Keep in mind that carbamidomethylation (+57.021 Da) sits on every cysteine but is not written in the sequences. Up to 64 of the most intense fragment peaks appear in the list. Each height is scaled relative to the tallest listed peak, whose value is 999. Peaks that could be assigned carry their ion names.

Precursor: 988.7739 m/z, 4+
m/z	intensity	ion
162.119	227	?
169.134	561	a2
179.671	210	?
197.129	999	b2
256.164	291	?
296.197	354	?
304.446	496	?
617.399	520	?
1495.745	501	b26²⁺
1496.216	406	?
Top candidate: VPRNEFGNVYLFLPSMMPIGCVQLNLPNLHRVAR
Reliability: 0.60
Neutral mass: 3951.066 Da

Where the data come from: Origin (species): Homo sapiens. Conditions of this sample: material: cells; extract: streptavidin pull-down of biotinylated proteins. The digestion used trypsin. Acquisition instrument: Q Exactive HF. The software merged each recognised isotope cluster into one peak at charge 1.